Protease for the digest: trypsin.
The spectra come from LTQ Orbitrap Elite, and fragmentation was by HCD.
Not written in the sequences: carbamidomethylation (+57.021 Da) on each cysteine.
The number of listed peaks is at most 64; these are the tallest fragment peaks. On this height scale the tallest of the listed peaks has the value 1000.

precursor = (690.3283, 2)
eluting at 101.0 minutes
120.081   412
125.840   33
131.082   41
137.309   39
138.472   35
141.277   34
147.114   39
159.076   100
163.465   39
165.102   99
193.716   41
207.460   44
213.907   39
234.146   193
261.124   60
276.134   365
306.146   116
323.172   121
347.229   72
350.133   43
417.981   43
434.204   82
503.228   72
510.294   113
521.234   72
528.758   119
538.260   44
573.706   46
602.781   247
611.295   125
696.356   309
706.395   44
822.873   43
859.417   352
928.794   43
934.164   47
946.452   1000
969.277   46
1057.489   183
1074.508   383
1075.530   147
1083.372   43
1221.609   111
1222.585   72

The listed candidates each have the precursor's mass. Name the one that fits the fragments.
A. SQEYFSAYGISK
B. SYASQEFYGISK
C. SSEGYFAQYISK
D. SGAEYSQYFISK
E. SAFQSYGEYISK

E.

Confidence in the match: very high, 99%
Interpreted peaks:
| m/z | ion |
|---|---|
| 147.114 | y1 |
| 234.146 | y2 |
| 347.229 | y3 |
| 510.294 | y4 |
| 696.356 | y6 |
| 859.417 | y7 |
| 946.452 | y8 |
| 1074.508 | y9 |
| 611.295 | y10++ |
| 159.076 | b2 |
| 306.146 | b3 |
| 434.204 | b4 |
| 521.234 | b5 |
| 1057.489 | y9-NH3 |
| 528.758 | y9-H2O++ |
| 602.781 | y10-NH3++ |
| 503.228 | b5-H2O |
| 131.082 | a2 |
| 276.134 | int FQ |
| 350.133 | int YGE |
| 120.081 | immonium F |